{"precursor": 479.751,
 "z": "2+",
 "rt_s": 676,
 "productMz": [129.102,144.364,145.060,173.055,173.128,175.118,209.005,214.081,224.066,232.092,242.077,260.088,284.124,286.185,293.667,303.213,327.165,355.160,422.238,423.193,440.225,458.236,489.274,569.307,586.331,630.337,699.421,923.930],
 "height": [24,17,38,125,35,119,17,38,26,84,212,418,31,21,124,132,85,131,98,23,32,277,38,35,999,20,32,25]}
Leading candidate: DGSIPADRK (0.99)
PTMs: none; Elemental formula: C39H67N13O15; Intensity explained: 79%; From protein: Tubulin alpha chain (tubA, P32255); Location: 34-42; Organism: Dictyostelium discoideum; Measured neutral mass: 957.487 Da; Order taken from the database: A6-D7, R8-K9
Assignments: 586.331: y5, 260.088: b3, 242.077: b3-H2O, 303.213: y2, 355.160: b4-H2O, 173.055: b2, 293.667: y5²⁺, 422.238: y8²⁺, 232.092: a3, 145.060: a2, 489.274: y4, 569.307: y5-NH3, 440.225: int. PADR, 699.421: y6, 284.124: int. PAD, 129.102: y1-H2O, 286.185: y2-NH3

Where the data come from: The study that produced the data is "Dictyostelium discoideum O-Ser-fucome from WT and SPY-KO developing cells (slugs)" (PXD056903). This one is from Dictyostelium discoideum. Anti-FOS antibody bead immunoprecipitation from CHAPS lysate, elution with methylfucoside in urea, reduction, alkylation, LysC/trypsin digestion, C18 cleanup; nanoLC 75 min gradient, Q Exactive Plus, stepped HCD, top 20. Digestion was done with trypsin. Instrument = Q Exactive Plus; fragmentation = HCD.